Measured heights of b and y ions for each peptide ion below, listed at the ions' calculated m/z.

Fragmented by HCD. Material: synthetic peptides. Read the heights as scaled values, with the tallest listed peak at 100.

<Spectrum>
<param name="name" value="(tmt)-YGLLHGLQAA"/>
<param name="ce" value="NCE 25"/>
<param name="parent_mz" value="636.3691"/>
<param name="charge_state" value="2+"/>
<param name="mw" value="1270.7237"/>
<ions>
  <p x="289.151" h="10" assignment="y3"/>
  <p x="393.234" h="1" assignment="b1"/>
  <p x="402.235" h="1" assignment="y4"/>
  <p x="407.245" h="6" assignment="b5^2"/>
  <p x="435.755" h="23" assignment="b6^2"/>
  <p x="459.256" h="3" assignment="y5"/>
  <p x="492.297" h="26" assignment="b7^2"/>
  <p x="556.327" h="100" assignment="b8^2"/>
  <p x="563.339" h="4" assignment="b3"/>
  <p x="591.845" h="80" assignment="b9^2"/>
  <p x="596.315" h="8" assignment="y6"/>
  <p x="676.423" h="12" assignment="b4"/>
  <p x="709.399" h="1" assignment="y7"/>
  <p x="813.482" h="15" assignment="b5"/>
  <p x="870.503" h="4" assignment="b6"/>
  <p x="983.588" h="10" assignment="b7"/>
</ions>
</Spectrum>

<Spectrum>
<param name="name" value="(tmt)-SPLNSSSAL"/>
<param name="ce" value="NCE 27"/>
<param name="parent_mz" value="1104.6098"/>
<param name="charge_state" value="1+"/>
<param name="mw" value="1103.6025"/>
<ions>
  <p x="317.202" h="71" assignment="b1"/>
  <p x="414.255" h="1" assignment="b2"/>
  <p x="527.339" h="43" assignment="b3"/>
  <p x="578.278" h="4" assignment="y6"/>
  <p x="641.382" h="55" assignment="b4"/>
  <p x="728.414" h="46" assignment="b5"/>
  <p x="788.415" h="100" assignment="y8"/>
  <p x="815.446" h="49" assignment="b6"/>
  <p x="902.478" h="54" assignment="b7"/>
  <p x="973.515" h="86" assignment="b8"/>
</ions>
</Spectrum>

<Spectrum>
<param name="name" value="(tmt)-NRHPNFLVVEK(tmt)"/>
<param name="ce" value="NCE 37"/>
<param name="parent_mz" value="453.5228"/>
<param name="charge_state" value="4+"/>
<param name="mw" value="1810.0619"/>
<ions>
  <p x="283.494" h="6" assignment="b5^3"/>
  <p x="302.697" h="2" assignment="y3^2"/>
  <p x="319.190" h="7" assignment="b3^2"/>
  <p x="332.517" h="2" assignment="b6^3"/>
  <p x="367.717" h="2" assignment="b4^2"/>
  <p x="376.276" h="54" assignment="y1"/>
  <p x="424.738" h="58" assignment="b5^2"/>
  <p x="498.272" h="100" assignment="b6^2"/>
  <p x="500.314" h="4" assignment="b2"/>
  <p x="505.318" h="83" assignment="y2"/>
  <p x="554.814" h="100" assignment="b7^2"/>
  <p x="637.373" h="3" assignment="b3"/>
  <p x="653.883" h="2" assignment="b9^2"/>
  <p x="703.455" h="4" assignment="y4"/>
  <p x="848.469" h="2" assignment="b5"/>
  <p x="995.537" h="2" assignment="b6"/>
  <p x="1108.621" h="2" assignment="b7"/>
</ions>
</Spectrum>

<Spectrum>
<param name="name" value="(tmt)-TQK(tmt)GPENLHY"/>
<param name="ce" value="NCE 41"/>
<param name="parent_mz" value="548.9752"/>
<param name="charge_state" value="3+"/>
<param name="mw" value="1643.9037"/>
<ions>
  <p x="182.081" h="2" assignment="y1"/>
  <p x="319.140" h="14" assignment="y2"/>
  <p x="331.218" h="3" assignment="b1"/>
  <p x="408.771" h="9" assignment="b3^2"/>
  <p x="437.282" h="19" assignment="b4^2"/>
  <p x="459.276" h="4" assignment="b2"/>
  <p x="485.808" h="2" assignment="b5^2"/>
  <p x="550.329" h="39" assignment="b6^2"/>
  <p x="607.351" h="100" assignment="b7^2"/>
  <p x="663.893" h="9" assignment="b8^2"/>
  <p x="816.534" h="1" assignment="b3"/>
  <p x="1213.694" h="2" assignment="b7"/>
</ions>
</Spectrum>

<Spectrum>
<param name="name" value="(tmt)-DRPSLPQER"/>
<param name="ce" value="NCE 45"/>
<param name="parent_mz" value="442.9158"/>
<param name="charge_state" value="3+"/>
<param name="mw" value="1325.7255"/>
<ions>
  <p x="175.119" h="100" assignment="y1"/>
  <p x="251.153" h="13" assignment="b2^2"/>
  <p x="265.140" h="7" assignment="y4^2"/>
  <p x="299.679" h="18" assignment="b3^2"/>
  <p x="304.162" h="15" assignment="y2"/>
  <p x="343.195" h="33" assignment="b4^2"/>
  <p x="345.197" h="43" assignment="b1"/>
  <p x="399.737" h="25" assignment="b5^2"/>
  <p x="432.220" h="23" assignment="y3"/>
  <p x="448.264" h="8" assignment="b6^2"/>
  <p x="491.775" h="6" assignment="y8^2"/>
  <p x="501.298" h="7" assignment="b2"/>
  <p x="529.273" h="94" assignment="y4"/>
  <p x="598.351" h="3" assignment="b3"/>
  <p x="642.357" h="15" assignment="y5"/>
  <p x="685.383" h="5" assignment="b4"/>
  <p x="729.389" h="15" assignment="y6"/>
  <p x="798.467" h="3" assignment="b5"/>
  <p x="826.442" h="30" assignment="y7"/>
</ions>
</Spectrum>

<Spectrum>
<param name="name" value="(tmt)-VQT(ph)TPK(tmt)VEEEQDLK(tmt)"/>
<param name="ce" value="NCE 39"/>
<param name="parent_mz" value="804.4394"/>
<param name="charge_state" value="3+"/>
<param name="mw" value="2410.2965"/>
<ions>
  <p x="329.239" h="68" assignment="b1"/>
  <p x="376.276" h="83" assignment="y1"/>
  <p x="457.297" h="47" assignment="b2"/>
  <p x="489.360" h="100" assignment="y2"/>
  <p x="604.387" h="17" assignment="y3"/>
  <p x="732.445" h="28" assignment="y4"/>
  <p x="836.980" h="32" assignment="y10^2"/>
  <p x="861.488" h="15" assignment="y5"/>
  <p x="887.504" h="17" assignment="y11^2"/>
  <p x="990.531" h="15" assignment="y6"/>
  <p x="1119.573" h="14" assignment="y7"/>
  <p x="1218.641" h="7" assignment="y8"/>
</ions>
</Spectrum>

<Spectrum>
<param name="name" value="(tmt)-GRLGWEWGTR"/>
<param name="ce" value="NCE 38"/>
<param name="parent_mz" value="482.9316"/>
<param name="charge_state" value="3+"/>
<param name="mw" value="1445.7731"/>
<ions>
  <p x="175.119" h="70" assignment="y1"/>
  <p x="222.150" h="26" assignment="b2^2"/>
  <p x="276.167" h="7" assignment="y2"/>
  <p x="287.192" h="4" assignment="b1"/>
  <p x="307.203" h="7" assignment="b4^2"/>
  <p x="333.188" h="48" assignment="y3"/>
  <p x="400.242" h="7" assignment="b5^2"/>
  <p x="464.764" h="67" assignment="b6^2"/>
  <p x="519.267" h="100" assignment="y4"/>
  <p x="557.803" h="19" assignment="b7^2"/>
  <p x="586.314" h="59" assignment="b8^2"/>
  <p x="636.838" h="22" assignment="b9^2"/>
  <p x="648.310" h="52" assignment="y5"/>
  <p x="834.389" h="11" assignment="y6"/>
  <p x="891.411" h="19" assignment="y7"/>
  <p x="928.520" h="4" assignment="b6"/>
  <p x="1004.495" h="11" assignment="y8"/>
</ions>
</Spectrum>

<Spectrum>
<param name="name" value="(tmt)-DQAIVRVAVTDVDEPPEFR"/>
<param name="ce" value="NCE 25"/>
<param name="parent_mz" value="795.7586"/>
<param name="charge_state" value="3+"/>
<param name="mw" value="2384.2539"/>
<ions>
  <p x="175.119" h="10" assignment="y1"/>
  <p x="322.187" h="37" assignment="y2"/>
  <p x="345.197" h="8" assignment="b1"/>
  <p x="456.777" h="6" assignment="b6^2"/>
  <p x="473.256" h="2" assignment="b2"/>
  <p x="506.311" h="1" assignment="b7^2"/>
  <p x="541.830" h="3" assignment="b8^2"/>
  <p x="544.293" h="2" assignment="b3"/>
  <p x="548.283" h="1" assignment="y4"/>
  <p x="591.364" h="5" assignment="b9^2"/>
  <p x="641.888" h="2" assignment="b10^2"/>
  <p x="645.336" h="62" assignment="y5"/>
  <p x="657.377" h="3" assignment="b4"/>
  <p x="699.401" h="62" assignment="b11^2"/>
  <p x="748.935" h="5" assignment="b12^2"/>
  <p x="774.378" h="50" assignment="y6"/>
  <p x="806.449" h="100" assignment="b13^2"/>
  <p x="870.970" h="92" assignment="b14^2"/>
  <p x="889.405" h="3" assignment="y7"/>
  <p x="919.497" h="4" assignment="b15^2"/>
  <p x="957.010" h="2" assignment="y17^2"/>
  <p x="988.473" h="21" assignment="y8"/>
  <p x="1021.039" h="9" assignment="y18^2"/>
  <p x="1032.544" h="42" assignment="b17^2"/>
  <p x="1103.500" h="3" assignment="y9"/>
  <p x="1106.078" h="6" assignment="b18^2"/>
  <p x="1204.548" h="3" assignment="y10"/>
  <p x="1303.616" h="1" assignment="y11"/>
  <p x="1374.654" h="2" assignment="y12"/>
  <p x="1473.722" h="2" assignment="y13"/>
  <p x="1740.933" h="1" assignment="b14"/>
</ions>
</Spectrum>

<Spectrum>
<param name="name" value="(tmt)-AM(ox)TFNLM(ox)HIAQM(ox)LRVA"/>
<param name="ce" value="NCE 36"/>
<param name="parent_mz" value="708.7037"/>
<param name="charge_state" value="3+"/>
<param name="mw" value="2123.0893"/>
<ions>
  <p x="189.123" h="3" assignment="y2"/>
  <p x="301.207" h="13" assignment="b1"/>
  <p x="345.224" h="11" assignment="y3"/>
  <p x="448.243" h="11" assignment="b2"/>
  <p x="458.309" h="11" assignment="y4"/>
  <p x="527.795" h="36" assignment="y9^2"/>
  <p x="549.290" h="26" assignment="b3"/>
  <p x="601.313" h="5" assignment="y10^2"/>
  <p x="604.294" h="25" assignment="b8^2"/>
  <p x="605.344" h="10" assignment="y5"/>
  <p x="660.836" h="8" assignment="b9^2"/>
  <p x="696.359" h="31" assignment="b4"/>
  <p x="714.876" h="5" assignment="y12^2"/>
  <p x="733.403" h="21" assignment="y6"/>
  <p x="760.384" h="5" assignment="b11^2"/>
  <p x="788.410" h="5" assignment="y13^2"/>
  <p x="804.440" h="100" assignment="y7"/>
  <p x="810.402" h="74" assignment="b5"/>
  <p x="917.524" h="41" assignment="y8"/>
  <p x="923.486" h="43" assignment="b6"/>
  <p x="1054.583" h="21" assignment="y9"/>
  <p x="1070.521" h="31" assignment="b7"/>
  <p x="1201.618" h="3" assignment="y10"/>
</ions>
</Spectrum>

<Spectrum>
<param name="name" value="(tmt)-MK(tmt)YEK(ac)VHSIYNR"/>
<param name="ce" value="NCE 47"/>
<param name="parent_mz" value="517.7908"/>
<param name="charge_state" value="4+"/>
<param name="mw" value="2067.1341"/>
<ions>
  <p x="175.119" h="65" assignment="y1"/>
  <p x="289.162" h="14" assignment="y2"/>
  <p x="359.738" h="23" assignment="b2^2"/>
  <p x="361.211" h="17" assignment="b1"/>
  <p x="395.204" h="7" assignment="y6^2"/>
  <p x="441.270" h="22" assignment="b3^2"/>
  <p x="452.225" h="40" assignment="y3"/>
  <p x="472.941" h="5" assignment="b7^3"/>
  <p x="501.951" h="5" assignment="b8^3"/>
  <p x="505.791" h="100" assignment="b4^2"/>
  <p x="565.309" h="32" assignment="y4"/>
  <p x="590.844" h="68" assignment="b5^2"/>
  <p x="640.378" h="17" assignment="b6^2"/>
  <p x="652.341" h="83" assignment="y5"/>
  <p x="718.469" h="4" assignment="b2"/>
  <p x="789.400" h="24" assignment="y6"/>
  <p x="881.532" h="2" assignment="b3"/>
  <p x="888.469" h="6" assignment="y7"/>
  <p x="1010.575" h="7" assignment="b4"/>
  <p x="1058.574" h="3" assignment="y8"/>
  <p x="1180.680" h="2" assignment="b5"/>
</ions>
</Spectrum>

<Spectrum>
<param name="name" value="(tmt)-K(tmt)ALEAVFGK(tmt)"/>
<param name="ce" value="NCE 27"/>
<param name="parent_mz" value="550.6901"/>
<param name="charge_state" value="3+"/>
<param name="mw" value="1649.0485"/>
<ions>
  <p x="290.686" h="4" assignment="y3^2"/>
  <p x="329.736" h="4" assignment="b2^2"/>
  <p x="376.276" h="5" assignment="y1"/>
  <p x="386.278" h="20" assignment="b3^2"/>
  <p x="433.297" h="29" assignment="y2"/>
  <p x="450.800" h="39" assignment="b4^2"/>
  <p x="486.318" h="46" assignment="b5^2"/>
  <p x="535.852" h="100" assignment="b6^2"/>
  <p x="580.366" h="54" assignment="y3"/>
  <p x="609.387" h="35" assignment="b7^2"/>
  <p x="637.897" h="4" assignment="b8^2"/>
  <p x="679.434" h="11" assignment="y4"/>
  <p x="750.471" h="12" assignment="y5"/>
  <p x="879.514" h="5" assignment="y6"/>
</ions>
</Spectrum>

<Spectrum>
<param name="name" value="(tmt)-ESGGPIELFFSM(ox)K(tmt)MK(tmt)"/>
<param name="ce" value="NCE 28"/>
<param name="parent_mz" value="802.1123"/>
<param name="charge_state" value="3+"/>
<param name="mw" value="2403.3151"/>
<ions>
  <p x="359.213" h="68" assignment="b1"/>
  <p x="376.276" h="100" assignment="y1"/>
  <p x="432.791" h="28" assignment="y3^2"/>
  <p x="446.245" h="24" assignment="b2"/>
  <p x="503.266" h="21" assignment="b3"/>
  <p x="506.308" h="16" assignment="y4^2"/>
  <p x="507.316" h="35" assignment="y2"/>
  <p x="549.824" h="40" assignment="y5^2"/>
  <p x="560.288" h="38" assignment="b4"/>
  <p x="623.359" h="42" assignment="y6^2"/>
  <p x="696.893" h="32" assignment="y7^2"/>
  <p x="753.435" h="61" assignment="y8^2"/>
  <p x="770.425" h="62" assignment="b6"/>
  <p x="817.956" h="15" assignment="y9^2"/>
  <p x="864.574" h="19" assignment="y3"/>
  <p x="899.467" h="53" assignment="b7"/>
  <p x="949.510" h="21" assignment="b13^2"/>
  <p x="951.535" h="12" assignment="y12^2"/>
  <p x="1011.609" h="11" assignment="y4"/>
  <p x="1012.551" h="30" assignment="b8"/>
  <p x="1015.031" h="26" assignment="b14^2"/>
  <p x="1023.562" h="32" assignment="y14^2"/>
  <p x="1098.642" h="13" assignment="y5"/>
  <p x="1159.620" h="18" assignment="b9"/>
  <p x="1245.710" h="13" assignment="y6"/>
</ions>
</Spectrum>

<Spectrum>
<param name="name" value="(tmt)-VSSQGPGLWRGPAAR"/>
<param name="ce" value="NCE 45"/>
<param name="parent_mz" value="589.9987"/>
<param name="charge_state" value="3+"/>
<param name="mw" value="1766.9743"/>
<ions>
  <p x="175.119" h="100" assignment="y1"/>
  <p x="207.627" h="2" assignment="y4^2"/>
  <p x="246.156" h="7" assignment="y2"/>
  <p x="314.188" h="4" assignment="y6^2"/>
  <p x="317.193" h="4" assignment="y3"/>
  <p x="329.239" h="39" assignment="b1"/>
  <p x="407.228" h="3" assignment="y7^2"/>
  <p x="414.246" h="19" assignment="y4"/>
  <p x="416.271" h="33" assignment="b2"/>
  <p x="471.267" h="69" assignment="y5"/>
  <p x="503.303" h="36" assignment="b3"/>
  <p x="540.807" h="7" assignment="y10^2"/>
  <p x="569.317" h="8" assignment="y11^2"/>
  <p x="631.361" h="29" assignment="b4"/>
  <p x="633.347" h="3" assignment="y12^2"/>
  <p x="649.364" h="5" assignment="b10^2"/>
  <p x="676.863" h="5" assignment="y13^2"/>
  <p x="677.875" h="4" assignment="b11^2"/>
  <p x="688.383" h="60" assignment="b5"/>
  <p x="720.379" h="11" assignment="y14^2"/>
  <p x="726.401" h="2" assignment="b12^2"/>
  <p x="761.920" h="2" assignment="b13^2"/>
  <p x="785.435" h="3" assignment="b6"/>
  <p x="797.439" h="21" assignment="b14^2"/>
  <p x="813.448" h="2" assignment="y7"/>
  <p x="842.457" h="32" assignment="b7"/>
  <p x="926.532" h="1" assignment="y8"/>
  <p x="955.541" h="8" assignment="b8"/>
  <p x="983.553" h="1" assignment="y9"/>
  <p x="1080.606" h="3" assignment="y10"/>
  <p x="1137.628" h="2" assignment="y11"/>
  <p x="1141.620" h="2" assignment="b9"/>
  <p x="1265.686" h="2" assignment="y12"/>
</ions>
</Spectrum>

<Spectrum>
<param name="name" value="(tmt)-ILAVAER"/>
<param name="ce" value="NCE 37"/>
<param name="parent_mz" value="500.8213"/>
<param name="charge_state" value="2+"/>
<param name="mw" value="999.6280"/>
<ions>
  <p x="175.119" h="100" assignment="y1"/>
  <p x="304.162" h="4" assignment="y2"/>
  <p x="343.254" h="40" assignment="b1"/>
  <p x="375.199" h="5" assignment="y3"/>
  <p x="456.338" h="27" assignment="b2"/>
  <p x="474.267" h="5" assignment="y4"/>
  <p x="527.375" h="69" assignment="b3"/>
  <p x="545.304" h="18" assignment="y5"/>
  <p x="626.444" h="63" assignment="b4"/>
  <p x="658.388" h="47" assignment="y6"/>
  <p x="697.481" h="48" assignment="b5"/>
  <p x="826.524" h="25" assignment="b6"/>
</ions>
</Spectrum>